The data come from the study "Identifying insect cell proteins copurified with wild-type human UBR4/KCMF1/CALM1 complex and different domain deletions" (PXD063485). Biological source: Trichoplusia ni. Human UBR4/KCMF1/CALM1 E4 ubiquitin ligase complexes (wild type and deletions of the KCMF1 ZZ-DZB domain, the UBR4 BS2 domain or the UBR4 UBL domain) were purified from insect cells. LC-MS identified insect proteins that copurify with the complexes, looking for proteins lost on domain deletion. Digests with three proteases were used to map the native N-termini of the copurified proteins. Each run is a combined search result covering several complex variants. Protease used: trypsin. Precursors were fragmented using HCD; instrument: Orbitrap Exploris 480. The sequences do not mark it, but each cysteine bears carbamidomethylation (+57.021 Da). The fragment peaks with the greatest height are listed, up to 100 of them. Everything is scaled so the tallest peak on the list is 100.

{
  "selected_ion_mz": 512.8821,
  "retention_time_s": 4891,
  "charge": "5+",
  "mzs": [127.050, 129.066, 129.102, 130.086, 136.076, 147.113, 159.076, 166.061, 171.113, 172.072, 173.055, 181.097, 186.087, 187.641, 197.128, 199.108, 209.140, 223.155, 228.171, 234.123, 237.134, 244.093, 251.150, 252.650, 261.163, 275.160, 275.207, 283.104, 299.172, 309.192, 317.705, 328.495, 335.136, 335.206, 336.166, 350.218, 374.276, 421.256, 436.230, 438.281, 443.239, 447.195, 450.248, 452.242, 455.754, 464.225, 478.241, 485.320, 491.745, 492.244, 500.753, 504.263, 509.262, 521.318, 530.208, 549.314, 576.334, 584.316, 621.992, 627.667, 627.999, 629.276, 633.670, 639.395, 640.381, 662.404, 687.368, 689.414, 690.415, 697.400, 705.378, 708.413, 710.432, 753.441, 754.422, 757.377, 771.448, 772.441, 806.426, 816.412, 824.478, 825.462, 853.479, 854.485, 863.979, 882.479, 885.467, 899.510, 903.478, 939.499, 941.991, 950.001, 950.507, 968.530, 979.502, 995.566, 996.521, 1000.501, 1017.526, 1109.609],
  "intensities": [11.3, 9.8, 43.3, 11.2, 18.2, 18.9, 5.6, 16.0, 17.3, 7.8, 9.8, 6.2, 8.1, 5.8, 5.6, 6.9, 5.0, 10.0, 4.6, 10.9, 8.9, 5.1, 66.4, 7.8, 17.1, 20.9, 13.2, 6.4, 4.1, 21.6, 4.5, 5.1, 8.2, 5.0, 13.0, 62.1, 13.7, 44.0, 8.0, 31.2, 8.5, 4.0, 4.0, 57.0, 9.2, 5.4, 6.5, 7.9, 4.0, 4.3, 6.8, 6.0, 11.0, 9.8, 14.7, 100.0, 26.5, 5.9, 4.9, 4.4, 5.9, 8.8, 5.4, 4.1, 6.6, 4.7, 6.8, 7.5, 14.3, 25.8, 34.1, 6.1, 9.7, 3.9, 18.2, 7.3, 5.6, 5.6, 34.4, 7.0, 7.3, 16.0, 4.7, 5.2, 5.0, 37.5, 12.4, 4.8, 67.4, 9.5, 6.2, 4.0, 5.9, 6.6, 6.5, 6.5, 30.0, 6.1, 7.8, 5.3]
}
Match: IHVAQIGDALRALGQNPTESDVKK
Probability: 99%
Other candidates: none
Precursor mass error: -1.1 ppm; Explained intensity: 61%; Bonds covered: 15 of 23; Taxon: Trichoplusia ni; Observed mass: 2559.374 Da; Stretches of unproven order: I1-H2, G7-D8, A9-G14, S20-D21
Ions assigned:
129.102,y1-H2O+
130.086,y1-NH3+
147.113,y1+
171.113,internal VA
173.055,internal GD
181.097,internal PT-H2O
186.087,internal GQ
187.641,y3++
199.108,internal PT
209.140,internal HV-CO
223.155,a2+
228.171,internal VK
237.134,internal HV
244.093,internal GDA
251.150,b2+
275.160,b5++
275.207,y2+
299.172,internal VAQ
350.218,b3+
374.276,y3+
421.256,b4+
436.230,internal HVAQ
443.239,y8-H2O++
452.242,y8++
500.753,y9-NH3++
509.262,y9++
521.318,a5+
530.208,internal PTESD
549.314,b5+
576.334,y5+
629.276,internal PTESDV
633.670,y18+++
662.404,b6+
687.368,y6-H2O+
705.378,y6+
708.413,b14++
772.441,b15++
806.426,y7+
863.979,y16++
885.467,y8-H2O+
903.478,y8+
950.001,y18++
950.507,y18++ M+1
1000.501,y9-NH3+
1017.526,y9+